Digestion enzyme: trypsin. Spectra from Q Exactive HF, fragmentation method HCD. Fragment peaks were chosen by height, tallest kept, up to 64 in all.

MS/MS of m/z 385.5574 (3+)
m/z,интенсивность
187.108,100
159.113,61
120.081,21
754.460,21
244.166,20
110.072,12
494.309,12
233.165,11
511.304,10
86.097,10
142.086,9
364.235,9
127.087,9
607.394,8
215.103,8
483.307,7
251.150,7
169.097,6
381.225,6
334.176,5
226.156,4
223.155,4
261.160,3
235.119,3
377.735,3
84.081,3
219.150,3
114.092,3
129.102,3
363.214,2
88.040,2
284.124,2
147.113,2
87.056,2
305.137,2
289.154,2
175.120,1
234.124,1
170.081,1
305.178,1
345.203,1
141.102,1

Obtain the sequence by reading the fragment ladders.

Precursor: m/z 385.5574; charge: 3+; neutral mass: 1153.650 Da.

Start at 19.018 (water plus a proton) and follow the y series from the C-terminus:
y1 147.113: +128.095 = K
y2 244.166: +97.053 = P
y3 381.225: +137.059 = H
y4 494.309: +113.084 = L/I
y5 607.394: +113.085 = L/I
y6 754.460: +147.066 = F
From the final y ion to the full peptide (MH+): 400.20 = a gap, left open

So far the sequence reads [gap 400.20]FLLHPK, with masses in place of the unread parts. L is written for L/I.

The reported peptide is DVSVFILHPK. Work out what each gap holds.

DVSV accounts for the 400.20 gap (calc. 400.196).
Whole peptide: calculated 1153.650 Da, measured 1153.650.

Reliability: 99%
Marked peaks: 84.081 -> imm K-NH3, 86.097 -> imm L/I, 88.040 -> a1, 110.072 -> imm H, 120.081 -> imm F, 129.102 -> y1-H2O, 147.113 -> y1, 187.108 -> a2, 215.103 -> b2, 223.155 -> internal LH-CO, 226.156 -> y2-H2O, 233.165 -> internal FI-CO, 235.119 -> internal HP, 244.166 -> y2, 251.150 -> internal LH, 261.160 -> internal FI, 284.124 -> b3-H2O, 334.176 -> internal SVF, 363.214 -> y3-H2O, 364.235 -> internal ILH, 377.735 -> y6 2+, 381.225 -> y3, 494.309 -> y4, 511.304 -> internal FILH, 607.394 -> y5, 754.460 -> y6